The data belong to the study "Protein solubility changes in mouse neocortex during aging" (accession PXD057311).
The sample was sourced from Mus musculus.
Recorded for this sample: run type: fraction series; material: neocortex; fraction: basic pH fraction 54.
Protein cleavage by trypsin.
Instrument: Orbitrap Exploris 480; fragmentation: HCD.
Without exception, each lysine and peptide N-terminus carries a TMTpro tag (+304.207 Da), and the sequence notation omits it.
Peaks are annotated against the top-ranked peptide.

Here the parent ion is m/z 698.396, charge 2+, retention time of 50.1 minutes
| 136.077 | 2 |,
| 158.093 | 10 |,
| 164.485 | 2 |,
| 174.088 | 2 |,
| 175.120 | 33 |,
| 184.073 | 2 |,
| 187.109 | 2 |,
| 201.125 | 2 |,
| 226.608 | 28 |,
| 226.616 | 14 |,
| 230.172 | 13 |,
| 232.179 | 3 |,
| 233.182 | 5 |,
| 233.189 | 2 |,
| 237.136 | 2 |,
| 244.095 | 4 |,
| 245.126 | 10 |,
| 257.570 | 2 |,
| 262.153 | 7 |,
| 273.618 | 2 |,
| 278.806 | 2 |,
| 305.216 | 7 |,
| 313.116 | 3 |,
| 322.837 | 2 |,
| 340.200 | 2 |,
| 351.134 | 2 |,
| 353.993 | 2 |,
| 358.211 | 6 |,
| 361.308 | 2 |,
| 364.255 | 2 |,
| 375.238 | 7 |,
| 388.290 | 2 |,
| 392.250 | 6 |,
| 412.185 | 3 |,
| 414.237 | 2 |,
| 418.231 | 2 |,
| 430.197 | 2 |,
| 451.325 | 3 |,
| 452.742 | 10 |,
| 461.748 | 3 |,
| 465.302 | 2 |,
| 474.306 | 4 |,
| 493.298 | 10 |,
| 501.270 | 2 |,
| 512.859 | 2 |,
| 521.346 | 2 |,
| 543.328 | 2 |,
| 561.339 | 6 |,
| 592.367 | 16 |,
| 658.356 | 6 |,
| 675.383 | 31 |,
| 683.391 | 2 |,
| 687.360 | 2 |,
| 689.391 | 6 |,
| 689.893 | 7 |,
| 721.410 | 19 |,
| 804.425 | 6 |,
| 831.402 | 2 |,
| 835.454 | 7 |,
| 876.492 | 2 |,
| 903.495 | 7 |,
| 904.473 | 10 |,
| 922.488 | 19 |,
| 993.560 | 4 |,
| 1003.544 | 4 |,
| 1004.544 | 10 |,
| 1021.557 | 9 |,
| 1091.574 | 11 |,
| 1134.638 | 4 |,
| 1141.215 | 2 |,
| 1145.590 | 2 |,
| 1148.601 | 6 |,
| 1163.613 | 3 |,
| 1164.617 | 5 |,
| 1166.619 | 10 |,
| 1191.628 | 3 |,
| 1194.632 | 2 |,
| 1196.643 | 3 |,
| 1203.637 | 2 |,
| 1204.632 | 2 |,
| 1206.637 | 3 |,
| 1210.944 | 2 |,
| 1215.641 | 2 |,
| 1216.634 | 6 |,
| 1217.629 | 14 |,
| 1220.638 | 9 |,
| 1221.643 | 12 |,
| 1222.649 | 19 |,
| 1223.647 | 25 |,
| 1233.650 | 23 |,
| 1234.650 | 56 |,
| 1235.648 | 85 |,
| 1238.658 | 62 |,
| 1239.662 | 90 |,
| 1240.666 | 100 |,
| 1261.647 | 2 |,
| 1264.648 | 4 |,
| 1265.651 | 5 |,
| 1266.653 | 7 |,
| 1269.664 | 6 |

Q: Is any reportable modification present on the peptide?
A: No, nothing to report.

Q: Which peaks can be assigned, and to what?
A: 175.120 (y1), 675.383 (y6), 721.410 (b4), 922.488 (b6), 592.367 (b3), 245.126 (y2-NH3), 1004.544 (y9), 493.298 (b2), 904.473 (b6-H2O), 158.093 (y1-NH3), 1021.557 (b7), 262.153 (y2), 903.495 (y8), 835.454 (b5), 375.238 (y3), 305.216 (whole tag), 689.893 (p-H2O++ M+1), 658.356 (y6-NH3), 689.391 (p-H2O++), 392.250 (b1), 804.425 (y7), 561.339 (y5), 358.211 (y3-NH3), 474.306 (y4), 1003.544 (b7-H2O), 1134.638 (b8), 993.560 (a7), 364.255 (a1), 543.328 (y5-H2O), 430.197 (int(VENS)), 465.302 (a2), 414.237 (int(NSVL))

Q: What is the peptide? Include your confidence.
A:
1. STVENSVLSR (0.99)

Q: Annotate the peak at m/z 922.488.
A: The ion at m/z 922.488 is b6, corresponding to the first 6 residues (STVENS), charge 1+.

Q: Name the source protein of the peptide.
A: Tudor domain-containing protein 3 (Tdrd3, Q91W18), residues 438 to 447.

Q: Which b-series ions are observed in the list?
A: b1, b2, b3, b4, b5, b6, b7 and b8.

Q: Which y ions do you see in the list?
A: y1, y2, y3, y4, y5, y6, y7, y8 and y9.